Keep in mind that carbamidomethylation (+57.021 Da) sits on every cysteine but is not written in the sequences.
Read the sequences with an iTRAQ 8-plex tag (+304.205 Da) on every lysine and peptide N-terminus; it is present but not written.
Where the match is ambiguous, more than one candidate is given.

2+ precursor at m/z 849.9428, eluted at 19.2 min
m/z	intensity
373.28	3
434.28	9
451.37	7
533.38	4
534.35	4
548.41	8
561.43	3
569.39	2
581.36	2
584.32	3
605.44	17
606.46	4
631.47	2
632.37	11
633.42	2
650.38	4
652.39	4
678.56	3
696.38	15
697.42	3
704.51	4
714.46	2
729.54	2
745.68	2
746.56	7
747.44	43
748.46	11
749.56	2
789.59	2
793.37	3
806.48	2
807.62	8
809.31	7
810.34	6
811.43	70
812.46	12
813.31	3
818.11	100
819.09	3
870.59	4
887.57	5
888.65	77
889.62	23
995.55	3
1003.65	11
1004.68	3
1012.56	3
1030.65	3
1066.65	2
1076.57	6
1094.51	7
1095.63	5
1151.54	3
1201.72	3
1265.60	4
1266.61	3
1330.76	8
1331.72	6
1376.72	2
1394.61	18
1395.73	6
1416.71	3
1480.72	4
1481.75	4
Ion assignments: 451.37 -> y1 +K, 548.41 -> y2 +P, 605.44 -> y3 +G, 704.51 -> y4 +V, 888.65 -> y6 +PS, 1003.65 -> y7 +D, 1265.60 -> y9 +M(ox)D, 434.28 -> b1 +E, 581.36 -> b2 +M(ox), 696.38 -> b3 +D, 811.43 -> b4 +D, 995.55 -> b6 +PS, 1094.51 -> b7 +V, 1151.54 -> b8 +G, 870.59 -> y6-18, 793.37 -> b4-18, 1076.57 -> b7-18, 606.46 -> y3 iso1, 697.42 -> b3 iso1, 812.46 -> b4 iso1, 889.62 -> y6 iso1, 1004.68 -> y7 iso1, 1095.63 -> b7 iso1, 1266.61 -> y9 iso1
Best candidate: EM(ox)DDPSVGPK
Confidence: 99%
Not ruled out: none in contention
Monoisotopic mass: 1697.8756 Da | Precursor mass error: -2.7 ppm | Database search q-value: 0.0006 | Source protein: Splicing factor 3b, subunit 2 (Predicted), isoform CRA_a (Sf3b2, A6HZ38) | Precursor neutral mass: 1697.871 Da | Residues whose order the peaks leave open: P5-S6

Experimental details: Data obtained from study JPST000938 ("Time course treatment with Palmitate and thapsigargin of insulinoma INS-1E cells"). The sample under study is from Rattus rattus. Sample details: material: INS-1E insulinoma cells; strain: INS-1E. Peptides were produced with trypsin as the protease. Instrument: LTQ Orbitrap Velos, CID. The fragment scans are low resolution (about ±0.5 m/z).